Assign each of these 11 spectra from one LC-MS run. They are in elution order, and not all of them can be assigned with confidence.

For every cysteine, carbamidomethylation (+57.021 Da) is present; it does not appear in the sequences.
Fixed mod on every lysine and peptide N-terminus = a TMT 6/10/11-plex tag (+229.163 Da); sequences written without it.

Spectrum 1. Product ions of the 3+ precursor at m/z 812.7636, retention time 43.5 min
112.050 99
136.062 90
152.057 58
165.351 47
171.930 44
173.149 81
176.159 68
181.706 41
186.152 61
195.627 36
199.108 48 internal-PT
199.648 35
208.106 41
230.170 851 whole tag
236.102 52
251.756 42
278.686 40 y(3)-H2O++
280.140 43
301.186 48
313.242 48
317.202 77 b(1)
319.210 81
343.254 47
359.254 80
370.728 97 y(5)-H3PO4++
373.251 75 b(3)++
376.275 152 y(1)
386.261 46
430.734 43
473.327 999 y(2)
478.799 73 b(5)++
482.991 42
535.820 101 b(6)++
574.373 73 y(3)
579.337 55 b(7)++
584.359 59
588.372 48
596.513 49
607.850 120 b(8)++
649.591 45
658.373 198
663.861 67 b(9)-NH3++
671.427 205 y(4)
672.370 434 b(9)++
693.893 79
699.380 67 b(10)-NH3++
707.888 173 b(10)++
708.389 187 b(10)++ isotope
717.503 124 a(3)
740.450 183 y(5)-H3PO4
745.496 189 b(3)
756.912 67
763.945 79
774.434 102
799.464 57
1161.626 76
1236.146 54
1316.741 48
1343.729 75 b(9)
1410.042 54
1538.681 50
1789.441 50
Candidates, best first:
- SAKPNNSGEAPSS[Phospho]PTPK | 0.95
Precursor error: +1.0 ppm
Matched intensity: 65%
Precursor neutral mass: 2435.269 Da
Peptide ends: one end was not made by the enzyme

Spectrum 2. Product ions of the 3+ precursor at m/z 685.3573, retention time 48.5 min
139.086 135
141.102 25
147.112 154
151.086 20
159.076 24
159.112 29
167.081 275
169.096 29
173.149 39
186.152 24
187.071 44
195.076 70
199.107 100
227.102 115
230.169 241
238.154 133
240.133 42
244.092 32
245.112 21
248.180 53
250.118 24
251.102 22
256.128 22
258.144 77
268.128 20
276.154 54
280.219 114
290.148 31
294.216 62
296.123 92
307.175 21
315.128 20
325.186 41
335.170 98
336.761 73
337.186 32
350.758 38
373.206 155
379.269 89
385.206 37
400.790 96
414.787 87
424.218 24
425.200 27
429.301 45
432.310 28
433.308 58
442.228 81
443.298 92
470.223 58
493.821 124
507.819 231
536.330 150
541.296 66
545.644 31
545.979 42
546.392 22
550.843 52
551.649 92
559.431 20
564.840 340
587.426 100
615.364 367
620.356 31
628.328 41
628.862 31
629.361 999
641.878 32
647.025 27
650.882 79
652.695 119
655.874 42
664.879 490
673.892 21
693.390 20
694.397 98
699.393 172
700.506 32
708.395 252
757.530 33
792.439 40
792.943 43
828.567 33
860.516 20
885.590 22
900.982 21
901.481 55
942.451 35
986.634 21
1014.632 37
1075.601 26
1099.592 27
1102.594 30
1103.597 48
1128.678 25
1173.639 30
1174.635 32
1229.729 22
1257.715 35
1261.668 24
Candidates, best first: unassigned
Precursor neutral mass: 2053.050 Da

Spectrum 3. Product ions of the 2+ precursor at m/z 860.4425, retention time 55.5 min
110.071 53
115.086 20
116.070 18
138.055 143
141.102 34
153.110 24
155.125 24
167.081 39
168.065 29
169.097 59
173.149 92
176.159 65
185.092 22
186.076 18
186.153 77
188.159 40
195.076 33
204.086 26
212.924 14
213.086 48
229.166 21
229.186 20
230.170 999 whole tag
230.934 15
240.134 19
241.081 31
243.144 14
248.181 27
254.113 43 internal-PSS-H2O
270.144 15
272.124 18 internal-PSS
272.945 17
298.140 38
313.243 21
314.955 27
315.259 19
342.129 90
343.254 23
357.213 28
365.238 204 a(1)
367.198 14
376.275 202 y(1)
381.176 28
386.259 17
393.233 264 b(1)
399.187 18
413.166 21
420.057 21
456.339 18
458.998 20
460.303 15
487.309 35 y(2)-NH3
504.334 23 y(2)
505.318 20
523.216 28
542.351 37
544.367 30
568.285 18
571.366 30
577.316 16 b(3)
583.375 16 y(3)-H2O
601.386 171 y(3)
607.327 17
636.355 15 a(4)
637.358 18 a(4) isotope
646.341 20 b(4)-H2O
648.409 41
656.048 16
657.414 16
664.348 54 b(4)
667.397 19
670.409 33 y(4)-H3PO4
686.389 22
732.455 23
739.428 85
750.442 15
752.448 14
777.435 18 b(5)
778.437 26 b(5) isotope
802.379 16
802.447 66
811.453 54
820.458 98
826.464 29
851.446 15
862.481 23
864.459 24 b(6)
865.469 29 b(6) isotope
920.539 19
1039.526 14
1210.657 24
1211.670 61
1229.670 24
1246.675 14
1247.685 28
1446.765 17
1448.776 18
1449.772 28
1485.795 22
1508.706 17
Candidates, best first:
- YPSSISSS[Phospho]PQK as its M+1 isotope | 0.85
- YPSSISS[Phospho]SPQK as its M+1 isotope | 0.10
Too few site-determining ions to place the modification firmly.
Matched intensity: 47%
Precursor neutral mass: 1718.870 Da (M+1 peak)

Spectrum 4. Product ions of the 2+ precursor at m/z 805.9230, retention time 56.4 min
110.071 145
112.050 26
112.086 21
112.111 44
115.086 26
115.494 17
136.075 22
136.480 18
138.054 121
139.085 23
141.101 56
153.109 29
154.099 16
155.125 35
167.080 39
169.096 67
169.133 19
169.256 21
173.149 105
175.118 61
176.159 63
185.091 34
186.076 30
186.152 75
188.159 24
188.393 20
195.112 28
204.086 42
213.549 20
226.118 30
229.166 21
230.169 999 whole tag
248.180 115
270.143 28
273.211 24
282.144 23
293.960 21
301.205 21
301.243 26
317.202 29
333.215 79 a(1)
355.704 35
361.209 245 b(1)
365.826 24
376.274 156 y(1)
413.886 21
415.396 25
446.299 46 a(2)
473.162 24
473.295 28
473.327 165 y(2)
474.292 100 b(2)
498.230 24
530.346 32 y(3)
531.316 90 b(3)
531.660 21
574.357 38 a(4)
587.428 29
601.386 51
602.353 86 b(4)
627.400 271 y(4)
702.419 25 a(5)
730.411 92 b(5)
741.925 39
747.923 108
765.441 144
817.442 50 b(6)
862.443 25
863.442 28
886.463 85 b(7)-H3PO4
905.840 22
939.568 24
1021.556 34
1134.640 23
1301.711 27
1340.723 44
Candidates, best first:
- MIGAQSS[Phospho]PGPK | 0.98
Precursor error: +0.6 ppm
Matched intensity: 52%
Precursor neutral mass: 1609.831 Da
Peptide ends: one end was not made by the enzyme

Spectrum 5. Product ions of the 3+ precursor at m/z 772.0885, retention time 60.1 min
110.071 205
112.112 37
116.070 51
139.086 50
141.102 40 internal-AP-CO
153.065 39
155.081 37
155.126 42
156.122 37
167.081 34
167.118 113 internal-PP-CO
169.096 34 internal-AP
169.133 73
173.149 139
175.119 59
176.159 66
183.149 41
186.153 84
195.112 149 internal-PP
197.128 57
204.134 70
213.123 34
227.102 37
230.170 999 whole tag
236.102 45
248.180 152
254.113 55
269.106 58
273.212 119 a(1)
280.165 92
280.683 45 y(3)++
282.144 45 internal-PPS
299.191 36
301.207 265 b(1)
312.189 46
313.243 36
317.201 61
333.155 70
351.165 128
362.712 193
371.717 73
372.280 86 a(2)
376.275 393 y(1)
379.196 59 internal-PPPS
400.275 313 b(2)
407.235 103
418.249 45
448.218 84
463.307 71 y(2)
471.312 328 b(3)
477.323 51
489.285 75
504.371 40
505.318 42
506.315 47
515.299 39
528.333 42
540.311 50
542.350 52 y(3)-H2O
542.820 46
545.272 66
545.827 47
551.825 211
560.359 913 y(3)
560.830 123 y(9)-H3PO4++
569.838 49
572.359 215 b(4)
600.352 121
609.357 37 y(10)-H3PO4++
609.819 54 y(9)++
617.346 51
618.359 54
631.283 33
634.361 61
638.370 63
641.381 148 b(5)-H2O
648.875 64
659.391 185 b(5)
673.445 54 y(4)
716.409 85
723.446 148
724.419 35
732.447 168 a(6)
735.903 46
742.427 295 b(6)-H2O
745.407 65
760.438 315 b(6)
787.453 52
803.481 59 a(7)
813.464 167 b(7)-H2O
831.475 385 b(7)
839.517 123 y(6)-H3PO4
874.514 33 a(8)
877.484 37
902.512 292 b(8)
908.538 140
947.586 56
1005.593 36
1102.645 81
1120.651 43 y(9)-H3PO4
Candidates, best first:
- AVATSTAAPPPPSS[Phospho]PLPSK | 0.95
- AVATSTAAPPPPS[Phospho]SPLPSK | 0.05
Too few site-determining ions to place the modification firmly.
Precursor error: +2.1 ppm
Matched intensity: 60%
Precursor neutral mass: 2313.244 Da
Peptide ends: one end was not made by the enzyme

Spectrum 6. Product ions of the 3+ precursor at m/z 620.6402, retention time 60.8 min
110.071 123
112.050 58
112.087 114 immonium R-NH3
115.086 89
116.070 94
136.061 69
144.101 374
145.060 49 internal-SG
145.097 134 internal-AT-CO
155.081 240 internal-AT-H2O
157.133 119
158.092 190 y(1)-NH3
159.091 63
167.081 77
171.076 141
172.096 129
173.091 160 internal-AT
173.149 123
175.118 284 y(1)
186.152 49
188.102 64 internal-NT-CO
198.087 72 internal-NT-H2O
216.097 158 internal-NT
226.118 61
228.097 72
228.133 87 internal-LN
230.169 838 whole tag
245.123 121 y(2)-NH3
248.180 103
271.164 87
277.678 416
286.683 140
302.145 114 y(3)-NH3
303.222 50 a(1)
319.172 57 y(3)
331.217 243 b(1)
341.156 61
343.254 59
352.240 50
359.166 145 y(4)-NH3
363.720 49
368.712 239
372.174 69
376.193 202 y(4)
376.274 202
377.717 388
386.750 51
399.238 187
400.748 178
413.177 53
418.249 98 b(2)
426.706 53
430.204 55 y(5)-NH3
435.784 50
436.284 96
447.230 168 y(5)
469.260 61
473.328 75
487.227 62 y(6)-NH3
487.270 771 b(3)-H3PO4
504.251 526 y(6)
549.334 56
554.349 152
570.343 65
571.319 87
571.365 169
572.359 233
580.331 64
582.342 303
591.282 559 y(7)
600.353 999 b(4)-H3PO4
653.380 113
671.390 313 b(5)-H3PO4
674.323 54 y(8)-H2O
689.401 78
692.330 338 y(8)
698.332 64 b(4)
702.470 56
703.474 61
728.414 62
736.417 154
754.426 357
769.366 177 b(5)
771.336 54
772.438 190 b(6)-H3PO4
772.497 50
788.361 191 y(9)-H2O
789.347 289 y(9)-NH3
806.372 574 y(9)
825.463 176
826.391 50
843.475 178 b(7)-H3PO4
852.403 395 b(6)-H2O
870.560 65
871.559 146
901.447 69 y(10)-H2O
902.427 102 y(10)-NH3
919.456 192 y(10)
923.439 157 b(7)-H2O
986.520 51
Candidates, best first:
- TSS[Phospho]IATALNTSGAGGSR | 0.95
- TS[Phospho]SIATALNTSGAGGSR | 0.05
Too few site-determining ions to place the modification firmly.
Precursor error: -0.1 ppm
Matched intensity: 59%
Precursor neutral mass: 1858.899 Da

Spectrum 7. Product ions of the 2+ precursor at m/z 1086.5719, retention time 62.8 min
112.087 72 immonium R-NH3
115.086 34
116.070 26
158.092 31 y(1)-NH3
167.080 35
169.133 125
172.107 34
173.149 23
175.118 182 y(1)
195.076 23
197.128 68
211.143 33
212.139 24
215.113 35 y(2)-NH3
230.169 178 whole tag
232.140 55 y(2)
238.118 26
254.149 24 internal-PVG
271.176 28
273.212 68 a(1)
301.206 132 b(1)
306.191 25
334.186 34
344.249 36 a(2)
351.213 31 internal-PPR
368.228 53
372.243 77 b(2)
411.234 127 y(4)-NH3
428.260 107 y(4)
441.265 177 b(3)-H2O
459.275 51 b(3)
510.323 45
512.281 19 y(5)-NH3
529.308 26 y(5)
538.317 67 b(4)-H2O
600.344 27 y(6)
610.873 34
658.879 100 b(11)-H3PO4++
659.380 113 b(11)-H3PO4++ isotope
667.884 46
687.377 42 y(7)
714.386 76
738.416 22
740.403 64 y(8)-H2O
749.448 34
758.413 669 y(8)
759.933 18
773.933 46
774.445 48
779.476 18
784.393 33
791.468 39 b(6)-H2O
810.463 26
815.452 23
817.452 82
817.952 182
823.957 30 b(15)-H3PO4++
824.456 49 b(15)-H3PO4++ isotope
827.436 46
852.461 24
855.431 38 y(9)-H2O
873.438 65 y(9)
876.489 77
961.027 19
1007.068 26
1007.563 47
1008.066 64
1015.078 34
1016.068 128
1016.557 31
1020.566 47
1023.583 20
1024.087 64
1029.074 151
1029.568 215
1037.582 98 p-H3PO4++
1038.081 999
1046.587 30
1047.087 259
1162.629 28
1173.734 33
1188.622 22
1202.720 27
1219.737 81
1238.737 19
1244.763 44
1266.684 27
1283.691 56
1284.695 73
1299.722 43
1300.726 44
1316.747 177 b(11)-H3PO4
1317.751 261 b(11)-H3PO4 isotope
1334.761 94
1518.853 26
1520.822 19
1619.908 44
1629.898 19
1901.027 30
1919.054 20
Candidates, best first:
- AASPPRPLLS[Phospho]N[Deamidated]ASATPVGR | 0.90
Precursor error: -0.5 ppm
Matched intensity: 43%
Precursor neutral mass: 2171.129 Da

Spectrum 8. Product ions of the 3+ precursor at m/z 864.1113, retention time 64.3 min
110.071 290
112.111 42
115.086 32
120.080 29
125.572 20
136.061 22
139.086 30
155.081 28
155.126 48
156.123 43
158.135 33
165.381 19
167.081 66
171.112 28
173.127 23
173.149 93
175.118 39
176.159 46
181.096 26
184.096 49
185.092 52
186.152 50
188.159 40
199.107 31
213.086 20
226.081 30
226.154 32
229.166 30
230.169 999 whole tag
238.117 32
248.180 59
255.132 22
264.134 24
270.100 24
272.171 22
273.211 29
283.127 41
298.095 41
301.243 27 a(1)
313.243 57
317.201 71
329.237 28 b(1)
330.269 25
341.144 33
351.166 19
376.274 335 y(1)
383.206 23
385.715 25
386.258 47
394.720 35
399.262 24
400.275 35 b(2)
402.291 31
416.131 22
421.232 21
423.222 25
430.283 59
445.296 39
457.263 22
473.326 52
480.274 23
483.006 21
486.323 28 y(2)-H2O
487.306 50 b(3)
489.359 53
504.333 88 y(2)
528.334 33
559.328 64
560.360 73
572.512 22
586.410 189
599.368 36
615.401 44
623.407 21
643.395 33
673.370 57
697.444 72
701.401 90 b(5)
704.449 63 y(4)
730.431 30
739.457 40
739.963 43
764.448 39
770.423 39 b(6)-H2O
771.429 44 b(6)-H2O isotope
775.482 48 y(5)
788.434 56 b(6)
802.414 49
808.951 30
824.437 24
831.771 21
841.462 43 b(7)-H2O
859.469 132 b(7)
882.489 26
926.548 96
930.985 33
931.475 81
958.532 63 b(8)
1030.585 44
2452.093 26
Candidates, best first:
- VASVDSAVAATT[Phospho]PTSM[Oxidation]ATVQK as its M+1 isotope | 0.55
- VASVDSAVAATTPTS[Phospho]M[Oxidation]ATVQK as its M+1 isotope | 0.20
- VASVDSAVAATTPT[Phospho]SM[Oxidation]ATVQK as its M+1 isotope | 0.15
- VASVDSAVAAT[Phospho]TPTSM[Oxidation]ATVQK as its M+1 isotope | 0.10
Too few site-determining ions to place the modification firmly.
Precursor neutral mass: 2589.312 Da (M+1 peak)

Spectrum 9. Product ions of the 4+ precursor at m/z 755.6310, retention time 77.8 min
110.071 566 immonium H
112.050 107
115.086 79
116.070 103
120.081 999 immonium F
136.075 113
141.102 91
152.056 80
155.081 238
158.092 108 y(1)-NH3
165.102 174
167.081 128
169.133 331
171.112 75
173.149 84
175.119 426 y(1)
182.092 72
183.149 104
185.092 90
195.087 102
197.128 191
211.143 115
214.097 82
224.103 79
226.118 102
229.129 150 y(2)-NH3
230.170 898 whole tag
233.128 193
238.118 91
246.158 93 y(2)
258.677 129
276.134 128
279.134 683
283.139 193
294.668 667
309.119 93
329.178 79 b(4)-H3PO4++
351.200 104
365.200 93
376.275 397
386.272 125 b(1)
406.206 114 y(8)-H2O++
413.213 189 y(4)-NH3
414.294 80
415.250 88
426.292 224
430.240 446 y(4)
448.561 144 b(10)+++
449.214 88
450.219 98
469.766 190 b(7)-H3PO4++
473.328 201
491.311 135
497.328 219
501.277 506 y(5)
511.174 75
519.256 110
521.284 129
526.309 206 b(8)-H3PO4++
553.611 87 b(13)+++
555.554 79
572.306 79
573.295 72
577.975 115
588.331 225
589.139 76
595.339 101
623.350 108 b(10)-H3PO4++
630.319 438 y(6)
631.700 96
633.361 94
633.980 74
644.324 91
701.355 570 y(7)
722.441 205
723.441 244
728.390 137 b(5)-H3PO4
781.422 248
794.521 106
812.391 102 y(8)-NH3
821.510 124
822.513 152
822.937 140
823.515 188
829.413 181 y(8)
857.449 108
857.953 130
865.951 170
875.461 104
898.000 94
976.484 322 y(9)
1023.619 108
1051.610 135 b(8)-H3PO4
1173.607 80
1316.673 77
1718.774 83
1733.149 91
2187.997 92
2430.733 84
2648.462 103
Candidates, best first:
- RS[Phospho]N[Deamidated]SAPLIHGLSDTSPVFQAEAPSAR as its M+1 isotope | 0.90
Matched intensity: 41%
Precursor neutral mass: 3018.495 Da (M+1 peak)

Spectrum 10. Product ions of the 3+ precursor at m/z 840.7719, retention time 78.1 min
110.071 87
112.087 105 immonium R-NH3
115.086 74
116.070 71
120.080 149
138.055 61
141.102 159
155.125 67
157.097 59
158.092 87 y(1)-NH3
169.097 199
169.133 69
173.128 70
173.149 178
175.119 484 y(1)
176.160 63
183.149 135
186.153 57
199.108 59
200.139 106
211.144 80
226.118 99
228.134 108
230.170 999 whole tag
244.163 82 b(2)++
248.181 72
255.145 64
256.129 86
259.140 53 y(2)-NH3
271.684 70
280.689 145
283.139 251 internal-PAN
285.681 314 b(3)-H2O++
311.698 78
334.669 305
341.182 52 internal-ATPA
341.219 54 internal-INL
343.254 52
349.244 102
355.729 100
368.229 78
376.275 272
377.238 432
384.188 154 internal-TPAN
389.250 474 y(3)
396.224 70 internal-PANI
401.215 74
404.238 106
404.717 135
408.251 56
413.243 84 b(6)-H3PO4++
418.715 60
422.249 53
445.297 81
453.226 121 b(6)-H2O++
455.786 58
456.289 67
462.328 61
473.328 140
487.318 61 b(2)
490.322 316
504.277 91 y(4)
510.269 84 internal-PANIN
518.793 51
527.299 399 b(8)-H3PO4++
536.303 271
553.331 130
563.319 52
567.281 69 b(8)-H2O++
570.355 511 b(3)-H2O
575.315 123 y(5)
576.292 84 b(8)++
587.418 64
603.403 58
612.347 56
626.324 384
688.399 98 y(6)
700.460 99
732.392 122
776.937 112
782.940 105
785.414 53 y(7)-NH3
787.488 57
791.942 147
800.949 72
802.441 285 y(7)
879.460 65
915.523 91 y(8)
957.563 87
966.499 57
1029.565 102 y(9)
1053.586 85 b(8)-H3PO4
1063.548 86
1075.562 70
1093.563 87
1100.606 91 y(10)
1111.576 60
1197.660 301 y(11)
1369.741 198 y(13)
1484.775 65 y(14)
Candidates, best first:
- TRTPAS[Phospho]IN[Deamidated]ATPANINLADLTR | 0.75
- TRT[Phospho]PASINATPANINLADLTR as its M+1 isotope | 0.15
Precursor neutral mass: 2519.294 Da

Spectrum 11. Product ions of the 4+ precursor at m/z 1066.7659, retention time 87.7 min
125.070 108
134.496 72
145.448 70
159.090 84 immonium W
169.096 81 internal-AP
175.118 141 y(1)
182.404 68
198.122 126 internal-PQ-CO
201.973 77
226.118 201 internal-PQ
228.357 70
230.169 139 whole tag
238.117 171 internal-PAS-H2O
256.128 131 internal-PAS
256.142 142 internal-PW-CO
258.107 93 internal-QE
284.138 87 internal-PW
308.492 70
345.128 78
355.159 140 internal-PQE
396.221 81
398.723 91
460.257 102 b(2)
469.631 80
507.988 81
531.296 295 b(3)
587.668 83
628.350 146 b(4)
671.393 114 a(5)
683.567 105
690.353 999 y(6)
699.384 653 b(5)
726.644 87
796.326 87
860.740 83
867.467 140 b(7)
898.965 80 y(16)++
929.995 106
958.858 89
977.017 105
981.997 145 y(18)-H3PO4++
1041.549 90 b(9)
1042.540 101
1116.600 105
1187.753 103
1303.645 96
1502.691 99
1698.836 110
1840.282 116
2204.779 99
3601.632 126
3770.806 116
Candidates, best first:
- TEAPAPASSTPQEPWPGPTAPS[Phospho]PTSRPPWAVDPAFAER as its M+1 isotope | 0.75
- TEAPAPASST[Phospho]PQEPWPGPTAPSPTSRPPWAVDPAFAER as its M+1 isotope | 0.05
Too few site-determining ions to place the modification firmly.
Precursor neutral mass: 4263.034 Da (M+1 peak)

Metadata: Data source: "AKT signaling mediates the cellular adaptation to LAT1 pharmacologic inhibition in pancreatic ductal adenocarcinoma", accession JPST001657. The sample material stems from Homo sapiens. Enzyme used for proteolysis: trypsin. Spectra from Q Exactive.